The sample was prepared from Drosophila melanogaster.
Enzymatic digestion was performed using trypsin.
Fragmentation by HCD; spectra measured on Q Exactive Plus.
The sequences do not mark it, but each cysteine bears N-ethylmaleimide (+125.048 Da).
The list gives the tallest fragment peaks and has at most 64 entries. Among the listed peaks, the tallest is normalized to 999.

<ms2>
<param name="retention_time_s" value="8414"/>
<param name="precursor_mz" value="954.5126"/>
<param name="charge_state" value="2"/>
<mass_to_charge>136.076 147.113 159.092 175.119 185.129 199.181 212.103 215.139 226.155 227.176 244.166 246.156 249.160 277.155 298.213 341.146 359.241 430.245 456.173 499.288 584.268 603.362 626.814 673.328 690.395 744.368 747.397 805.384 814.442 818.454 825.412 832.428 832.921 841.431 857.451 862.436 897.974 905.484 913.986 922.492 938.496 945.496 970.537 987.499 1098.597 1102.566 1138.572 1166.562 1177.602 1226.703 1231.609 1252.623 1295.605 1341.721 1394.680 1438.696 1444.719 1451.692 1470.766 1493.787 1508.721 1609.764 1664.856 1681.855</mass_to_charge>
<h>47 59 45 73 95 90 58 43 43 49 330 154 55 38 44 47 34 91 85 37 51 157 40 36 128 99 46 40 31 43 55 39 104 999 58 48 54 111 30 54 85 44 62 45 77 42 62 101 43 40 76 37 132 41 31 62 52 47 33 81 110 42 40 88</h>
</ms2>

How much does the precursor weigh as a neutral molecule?
With 1.00728 as the proton mass, (m/z − 1.00728) × 2 = 1907.011 Da.

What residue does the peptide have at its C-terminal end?
K, lysine.

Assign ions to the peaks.
y1 = 147.11, imm(W) = 159.09, a2 = 199.18, int PN = 212.10, y2-H2O = 226.16, b2 = 227.18, y2 = 244.17, int PNE = 341.15, y3 = 430.25, int PNED = 456.17, int PNEDK = 584.27, y5 = 673.33, y6 = 744.37, y14-H2O^2 = 832.43, y14^2 = 841.43, y7 = 857.45, y15^2 = 897.97, b8 = 938.50, y8 = 970.54, y9 = 1098.60, y11 = 1341.72, y12 = 1470.77, b14 = 1664.86, y14 = 1681.86

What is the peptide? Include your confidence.
LLPNEDKQLIANEWPK (confidence 0.99)
Probably co-isolated: IALTGGVENM[Oxidation]SQSPFIAR, charge 2, m/z 953.99; its peaks: y1 = 175.12, b2 = 185.13, y2 = 246.16, b3 = 298.21, y3 = 359.24, y5 = 603.36, y6 = 690.40, y7 = 818.45, y8 = 905.48, y10 = 1166.56, y11 = 1295.61, y12 = 1394.68, y13 = 1451.69, y14 = 1508.72, y15 = 1609.76